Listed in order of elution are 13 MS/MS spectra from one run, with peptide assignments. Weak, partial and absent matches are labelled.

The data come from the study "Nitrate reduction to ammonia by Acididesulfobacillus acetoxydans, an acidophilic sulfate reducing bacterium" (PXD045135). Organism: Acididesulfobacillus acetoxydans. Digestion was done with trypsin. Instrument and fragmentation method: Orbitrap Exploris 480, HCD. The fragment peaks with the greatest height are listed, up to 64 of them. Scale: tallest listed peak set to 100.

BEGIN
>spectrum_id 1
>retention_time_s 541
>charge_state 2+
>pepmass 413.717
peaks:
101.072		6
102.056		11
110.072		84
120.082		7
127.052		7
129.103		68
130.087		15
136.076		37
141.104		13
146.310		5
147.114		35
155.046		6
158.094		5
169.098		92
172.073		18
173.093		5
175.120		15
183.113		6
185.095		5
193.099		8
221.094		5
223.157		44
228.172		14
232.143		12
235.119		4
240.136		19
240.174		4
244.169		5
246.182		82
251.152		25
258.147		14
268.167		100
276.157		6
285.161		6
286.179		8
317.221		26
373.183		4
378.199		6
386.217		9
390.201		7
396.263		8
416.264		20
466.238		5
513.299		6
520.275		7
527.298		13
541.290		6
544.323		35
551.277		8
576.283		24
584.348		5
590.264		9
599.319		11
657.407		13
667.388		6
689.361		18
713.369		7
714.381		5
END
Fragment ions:
110.072,H immonium
223.157,a2
251.152,b2
576.283,y5
689.361,y6
175.120,y1
232.143,y2
102.056,E immonium
158.094,y1-NH3
Top candidate: HIENTGR, 0.65

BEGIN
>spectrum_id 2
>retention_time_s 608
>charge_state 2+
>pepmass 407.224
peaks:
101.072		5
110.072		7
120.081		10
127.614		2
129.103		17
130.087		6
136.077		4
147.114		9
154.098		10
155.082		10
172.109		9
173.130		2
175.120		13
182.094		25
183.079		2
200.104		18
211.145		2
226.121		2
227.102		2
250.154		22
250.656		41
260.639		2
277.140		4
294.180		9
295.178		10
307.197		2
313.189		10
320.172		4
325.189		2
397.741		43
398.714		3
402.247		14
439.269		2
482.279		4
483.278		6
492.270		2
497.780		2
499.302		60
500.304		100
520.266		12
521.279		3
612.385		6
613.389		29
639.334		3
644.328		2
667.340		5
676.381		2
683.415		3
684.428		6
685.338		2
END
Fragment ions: none
Top candidate: unknown
Part of the spectrum fits: QALPGAVR, 2+, precursor 406.24. Ions: y1 175.120, b2 200.104, b3 313.189, y4 402.247, y5 499.302, y6 612.385, y7 683.415

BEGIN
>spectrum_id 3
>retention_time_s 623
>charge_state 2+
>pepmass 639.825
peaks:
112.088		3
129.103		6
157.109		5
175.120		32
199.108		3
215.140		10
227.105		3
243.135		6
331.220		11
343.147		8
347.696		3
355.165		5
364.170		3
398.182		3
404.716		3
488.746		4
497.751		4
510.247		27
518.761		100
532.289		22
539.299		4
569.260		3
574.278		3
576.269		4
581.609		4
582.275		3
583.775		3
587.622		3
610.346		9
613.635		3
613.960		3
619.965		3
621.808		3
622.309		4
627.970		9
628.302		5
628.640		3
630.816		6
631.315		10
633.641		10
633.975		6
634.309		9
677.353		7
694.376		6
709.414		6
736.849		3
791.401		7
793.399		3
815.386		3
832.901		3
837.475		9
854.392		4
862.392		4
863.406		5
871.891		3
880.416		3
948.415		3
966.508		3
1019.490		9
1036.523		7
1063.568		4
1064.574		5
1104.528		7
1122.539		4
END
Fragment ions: none
Top candidate: no peptide assigned

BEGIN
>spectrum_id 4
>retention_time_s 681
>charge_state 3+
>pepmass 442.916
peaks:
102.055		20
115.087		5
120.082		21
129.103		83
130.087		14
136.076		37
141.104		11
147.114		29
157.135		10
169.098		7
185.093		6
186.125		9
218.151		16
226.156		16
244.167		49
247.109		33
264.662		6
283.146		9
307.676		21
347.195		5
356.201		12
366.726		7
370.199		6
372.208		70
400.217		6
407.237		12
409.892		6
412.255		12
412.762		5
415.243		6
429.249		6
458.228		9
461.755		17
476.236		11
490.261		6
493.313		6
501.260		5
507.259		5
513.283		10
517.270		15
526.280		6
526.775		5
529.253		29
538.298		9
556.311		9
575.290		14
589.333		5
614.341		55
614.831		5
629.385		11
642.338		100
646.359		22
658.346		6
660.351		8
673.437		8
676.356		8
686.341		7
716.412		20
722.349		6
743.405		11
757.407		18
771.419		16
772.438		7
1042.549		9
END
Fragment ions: none
Top candidate: no reliable match

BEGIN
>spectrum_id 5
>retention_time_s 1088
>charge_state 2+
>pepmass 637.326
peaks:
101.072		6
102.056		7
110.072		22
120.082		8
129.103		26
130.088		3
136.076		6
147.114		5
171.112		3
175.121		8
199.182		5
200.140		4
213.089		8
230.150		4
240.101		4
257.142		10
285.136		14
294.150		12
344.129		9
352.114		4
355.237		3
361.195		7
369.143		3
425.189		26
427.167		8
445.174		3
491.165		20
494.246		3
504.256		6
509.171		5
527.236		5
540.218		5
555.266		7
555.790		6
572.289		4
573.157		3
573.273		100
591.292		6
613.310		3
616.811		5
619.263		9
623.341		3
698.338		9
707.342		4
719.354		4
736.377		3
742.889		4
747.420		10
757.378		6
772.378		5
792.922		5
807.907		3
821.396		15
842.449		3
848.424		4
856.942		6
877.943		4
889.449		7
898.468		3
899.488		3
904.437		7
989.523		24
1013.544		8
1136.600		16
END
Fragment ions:
989.523,y10
110.072,H immonium
1136.600,y11
285.136,b2
257.142,a2
747.420,y7
175.121,y1
120.082,F immonium
101.072,Q immonium
527.236,b5
719.354,b7-H2O
Top candidate: HFGGQPLGFASR, 0.60

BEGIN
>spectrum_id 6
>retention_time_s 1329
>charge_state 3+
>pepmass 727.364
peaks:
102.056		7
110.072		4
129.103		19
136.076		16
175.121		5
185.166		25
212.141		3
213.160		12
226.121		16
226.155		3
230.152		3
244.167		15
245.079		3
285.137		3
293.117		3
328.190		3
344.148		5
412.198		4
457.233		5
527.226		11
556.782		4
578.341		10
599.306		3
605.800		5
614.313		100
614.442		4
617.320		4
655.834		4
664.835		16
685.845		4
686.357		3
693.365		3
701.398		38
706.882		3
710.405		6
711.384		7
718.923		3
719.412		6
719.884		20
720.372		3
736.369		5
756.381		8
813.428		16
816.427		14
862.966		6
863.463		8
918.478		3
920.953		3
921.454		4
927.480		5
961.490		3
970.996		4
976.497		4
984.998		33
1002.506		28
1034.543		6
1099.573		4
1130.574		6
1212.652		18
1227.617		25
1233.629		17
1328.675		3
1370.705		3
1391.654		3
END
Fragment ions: none
Top candidate: no confident match

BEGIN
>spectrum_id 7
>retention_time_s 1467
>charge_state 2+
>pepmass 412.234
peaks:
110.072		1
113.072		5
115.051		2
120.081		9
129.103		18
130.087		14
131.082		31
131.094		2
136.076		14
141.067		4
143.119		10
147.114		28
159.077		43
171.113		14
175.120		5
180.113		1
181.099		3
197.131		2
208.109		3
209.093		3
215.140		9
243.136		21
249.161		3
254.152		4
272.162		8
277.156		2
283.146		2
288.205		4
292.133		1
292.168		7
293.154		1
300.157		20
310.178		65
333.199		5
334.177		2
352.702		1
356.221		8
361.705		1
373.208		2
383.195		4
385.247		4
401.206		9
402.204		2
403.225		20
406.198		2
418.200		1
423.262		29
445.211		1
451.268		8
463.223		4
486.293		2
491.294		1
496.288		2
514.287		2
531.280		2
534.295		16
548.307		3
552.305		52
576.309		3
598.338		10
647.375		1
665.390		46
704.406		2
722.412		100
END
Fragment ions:
722.412,y6
552.305,y4
147.114,y1
403.225,precursor-H2O 2+
129.103,y1-H2O
534.295,y4-H2O
130.087,y1-NH3
136.076,Y immonium
272.162,b3
385.247,b4
254.152,b3-H2O
548.307,b5
406.198,internal LYE
704.406,y6-H2O
352.702,y6-H2O 2+
Top candidate: TVALYEK, 0.45

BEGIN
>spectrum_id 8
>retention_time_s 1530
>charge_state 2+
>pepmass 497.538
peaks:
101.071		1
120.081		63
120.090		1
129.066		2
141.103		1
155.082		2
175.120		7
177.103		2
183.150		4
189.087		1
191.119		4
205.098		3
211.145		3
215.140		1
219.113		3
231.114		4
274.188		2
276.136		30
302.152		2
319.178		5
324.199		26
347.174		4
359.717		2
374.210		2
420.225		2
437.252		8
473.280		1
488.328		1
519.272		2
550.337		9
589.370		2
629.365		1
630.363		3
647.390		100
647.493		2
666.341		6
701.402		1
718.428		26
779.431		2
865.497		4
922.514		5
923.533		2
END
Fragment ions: none
Top candidate: unassigned
Part of the spectrum fits: AGFAPLYVR, 2+, precursor 497.28. Ions: b2 129.066, y1 175.120, y2 274.188, b3 276.136, b4 347.174, y3 437.252, y4 550.337, y5 647.390, y6 718.428, y7 865.497, y8 922.514

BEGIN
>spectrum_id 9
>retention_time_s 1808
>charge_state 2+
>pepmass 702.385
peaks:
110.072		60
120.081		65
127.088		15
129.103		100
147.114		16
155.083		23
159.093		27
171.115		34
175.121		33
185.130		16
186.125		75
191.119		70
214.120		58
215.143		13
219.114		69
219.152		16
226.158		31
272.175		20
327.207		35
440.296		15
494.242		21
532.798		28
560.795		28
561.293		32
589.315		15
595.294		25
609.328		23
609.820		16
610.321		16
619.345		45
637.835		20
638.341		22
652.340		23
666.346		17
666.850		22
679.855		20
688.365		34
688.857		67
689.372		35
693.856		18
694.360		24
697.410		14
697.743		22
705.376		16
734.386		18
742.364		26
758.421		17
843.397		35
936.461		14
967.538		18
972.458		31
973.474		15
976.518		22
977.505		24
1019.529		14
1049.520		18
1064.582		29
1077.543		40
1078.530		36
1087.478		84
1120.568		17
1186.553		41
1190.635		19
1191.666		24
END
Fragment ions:
129.103,y1-H2O
186.125,a2
120.081,F immonium
214.120,b2
619.345,y5
1077.543,y9
327.207,b3
694.360,precursor-NH3 2+ isotope
976.518,y8
1190.635,y10
693.856,precursor-NH3 2+
734.386,y6
147.114,y1
Top candidate: NVITLEDPVEFK, 0.60

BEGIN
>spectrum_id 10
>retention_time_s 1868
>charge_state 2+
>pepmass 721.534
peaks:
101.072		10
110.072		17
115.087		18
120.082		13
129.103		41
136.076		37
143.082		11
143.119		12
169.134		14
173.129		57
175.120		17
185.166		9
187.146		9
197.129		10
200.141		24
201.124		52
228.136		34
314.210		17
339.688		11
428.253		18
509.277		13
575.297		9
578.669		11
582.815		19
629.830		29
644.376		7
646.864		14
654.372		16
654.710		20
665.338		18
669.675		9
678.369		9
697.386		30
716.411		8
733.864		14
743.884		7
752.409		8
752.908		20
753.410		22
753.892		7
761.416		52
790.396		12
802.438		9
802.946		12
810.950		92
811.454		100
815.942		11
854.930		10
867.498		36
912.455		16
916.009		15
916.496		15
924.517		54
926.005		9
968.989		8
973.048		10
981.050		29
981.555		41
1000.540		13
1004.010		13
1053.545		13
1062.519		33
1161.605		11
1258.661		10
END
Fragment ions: none
Top candidate: none found

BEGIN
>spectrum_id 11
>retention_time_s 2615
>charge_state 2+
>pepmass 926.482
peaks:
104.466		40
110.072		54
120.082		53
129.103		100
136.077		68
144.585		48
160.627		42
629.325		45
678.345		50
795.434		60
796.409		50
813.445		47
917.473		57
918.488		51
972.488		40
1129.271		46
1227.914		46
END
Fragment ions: none
Top candidate: unidentified

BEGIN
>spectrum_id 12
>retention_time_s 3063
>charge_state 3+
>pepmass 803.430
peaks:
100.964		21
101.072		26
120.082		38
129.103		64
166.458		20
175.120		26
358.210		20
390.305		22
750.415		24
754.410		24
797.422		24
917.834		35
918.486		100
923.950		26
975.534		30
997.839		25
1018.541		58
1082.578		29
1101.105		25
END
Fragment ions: none
Top candidate: none found

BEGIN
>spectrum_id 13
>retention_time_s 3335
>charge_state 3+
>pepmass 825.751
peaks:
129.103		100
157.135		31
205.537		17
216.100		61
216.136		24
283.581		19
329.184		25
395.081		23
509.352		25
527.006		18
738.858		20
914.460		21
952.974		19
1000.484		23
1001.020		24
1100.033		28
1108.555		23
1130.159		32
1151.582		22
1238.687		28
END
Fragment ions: none
Top candidate: unknown